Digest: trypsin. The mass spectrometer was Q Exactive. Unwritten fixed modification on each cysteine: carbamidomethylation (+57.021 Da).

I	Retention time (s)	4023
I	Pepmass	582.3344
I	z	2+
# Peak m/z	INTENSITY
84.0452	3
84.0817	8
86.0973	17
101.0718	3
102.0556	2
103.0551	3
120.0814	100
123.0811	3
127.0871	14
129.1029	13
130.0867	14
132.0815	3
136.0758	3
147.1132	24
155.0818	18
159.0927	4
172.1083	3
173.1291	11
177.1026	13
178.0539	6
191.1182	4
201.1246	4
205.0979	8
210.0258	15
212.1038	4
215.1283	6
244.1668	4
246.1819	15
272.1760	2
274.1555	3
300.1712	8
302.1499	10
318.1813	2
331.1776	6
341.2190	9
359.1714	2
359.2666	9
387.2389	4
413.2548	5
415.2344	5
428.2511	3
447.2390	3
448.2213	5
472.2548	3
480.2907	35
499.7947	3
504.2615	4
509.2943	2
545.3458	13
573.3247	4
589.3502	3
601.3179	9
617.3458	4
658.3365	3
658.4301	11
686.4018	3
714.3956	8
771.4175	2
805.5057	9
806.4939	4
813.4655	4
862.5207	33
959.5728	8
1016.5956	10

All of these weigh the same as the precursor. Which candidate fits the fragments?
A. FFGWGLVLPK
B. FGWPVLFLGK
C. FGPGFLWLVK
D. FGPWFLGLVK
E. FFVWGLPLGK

Select C (FGPGFLWLVK).

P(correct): 99%
Peak assignments:
imm K-NH3 84.0817
imm L/I 86.0973
imm F 120.0814
internal-GP-CO 127.0871
y1-H2O 129.1029
y1-NH3 130.0867
y1 147.1132
internal-GP 155.0818
imm W 159.0927
a2 177.1026
b2 205.0979
internal-GPG 212.1038
y2 246.1819
internal-LW-CO 272.1760
a3 274.1555
internal-LW 300.1712
b3 302.1499
internal-GFL 318.1813
a4 331.1776
b4 359.1714
y3 359.2666
internal-LWL 413.2548
internal-PGFL 415.2344
internal-FLW 447.2390
y8^2+ 480.2907
internal-GFLW 504.2615
y4 545.3458
parent-H2O^2+ 573.3247
b6-H2O 601.3179
y5 658.4301
internal-PGFLWL 714.3956
y6 805.5057
y7 862.5207
y8 959.5728
y9 1016.5956